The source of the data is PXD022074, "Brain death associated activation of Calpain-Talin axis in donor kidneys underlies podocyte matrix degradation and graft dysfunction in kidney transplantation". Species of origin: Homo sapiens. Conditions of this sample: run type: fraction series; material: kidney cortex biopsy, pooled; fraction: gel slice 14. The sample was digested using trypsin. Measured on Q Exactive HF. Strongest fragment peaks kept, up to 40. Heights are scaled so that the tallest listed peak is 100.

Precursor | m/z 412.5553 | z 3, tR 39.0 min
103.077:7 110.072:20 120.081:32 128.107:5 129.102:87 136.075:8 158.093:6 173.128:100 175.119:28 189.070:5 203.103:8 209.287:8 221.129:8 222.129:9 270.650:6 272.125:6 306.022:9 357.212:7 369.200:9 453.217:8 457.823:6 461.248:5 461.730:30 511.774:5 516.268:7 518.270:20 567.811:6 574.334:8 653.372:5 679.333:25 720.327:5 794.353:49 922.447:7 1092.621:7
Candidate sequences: {"SIIKDYFH[Carbamidomethyl]R": "90%"}
Modifications: carbamidomethylation on H8 | Elemental formula: C57H86N16O15 | Calculated mass: 1234.6459 Da | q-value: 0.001 | Taxon: Homo sapiens | Neutral mass: 1234.644 Da | Order taken from the database: S1-I2
Peak labels: imm. H at 110.07, imm. F at 120.08, imm. Y at 136.08, y1-NH3 at 158.09, a2 at 173.13, y1 at 175.12, internal IKD at 357.21, y2 at 369.20, y6-NH3++ at 453.22, y6++ at 461.73, y3 at 516.27, y7++ at 518.27, y4 at 679.33, y5 at 794.35, y6 at 922.45